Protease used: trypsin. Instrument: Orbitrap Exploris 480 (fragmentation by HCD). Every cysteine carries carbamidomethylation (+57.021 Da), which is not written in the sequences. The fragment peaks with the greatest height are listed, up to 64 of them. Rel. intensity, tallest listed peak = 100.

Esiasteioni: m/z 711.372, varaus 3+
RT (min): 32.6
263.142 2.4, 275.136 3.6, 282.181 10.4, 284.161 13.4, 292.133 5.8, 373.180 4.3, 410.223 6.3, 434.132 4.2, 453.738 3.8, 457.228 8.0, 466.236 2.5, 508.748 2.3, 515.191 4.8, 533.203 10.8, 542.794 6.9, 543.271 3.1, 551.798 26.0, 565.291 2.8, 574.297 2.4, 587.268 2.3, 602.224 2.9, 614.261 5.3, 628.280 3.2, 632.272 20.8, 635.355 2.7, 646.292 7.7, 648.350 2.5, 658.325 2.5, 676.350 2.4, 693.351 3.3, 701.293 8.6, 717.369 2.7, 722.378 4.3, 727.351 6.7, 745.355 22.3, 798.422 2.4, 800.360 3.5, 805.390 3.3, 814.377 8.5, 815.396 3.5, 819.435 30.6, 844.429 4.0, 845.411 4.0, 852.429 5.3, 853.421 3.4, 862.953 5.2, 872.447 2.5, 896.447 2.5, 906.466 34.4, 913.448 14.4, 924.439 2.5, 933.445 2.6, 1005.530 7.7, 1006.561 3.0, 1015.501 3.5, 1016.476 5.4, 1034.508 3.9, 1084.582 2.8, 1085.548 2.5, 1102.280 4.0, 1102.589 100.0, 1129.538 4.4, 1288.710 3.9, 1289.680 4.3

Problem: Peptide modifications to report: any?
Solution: No, there is none to report.

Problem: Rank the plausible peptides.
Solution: VSCDAVLVSVPVSPSFELAR
Match probability: 0.99

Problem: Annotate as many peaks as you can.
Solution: 284.16 internal SVP, 410.22 y7++, 434.13 internal SCDA, 453.74 y8++, 515.19 b5-H2O, 533.20 b5, 542.79 y10-H2O++, 551.80 y10++, 614.26 b6-H2O, 632.27 b6, 635.36 y5, 722.38 y6, 727.35 b7-H2O, 745.36 b7, 819.44 y7, 844.43 b8, 906.47 y8, 913.45 b9-H2O, 1005.53 y9, 1084.58 y10-H2O, 1102.59 y10

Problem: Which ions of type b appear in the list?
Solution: b5, b6, b7 and b8.

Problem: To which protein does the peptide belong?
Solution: Ferredoxin (BHS09_19470, A0AAE6G0Z5), residues 368 to 387 (not unique: other genes encoding it, 1).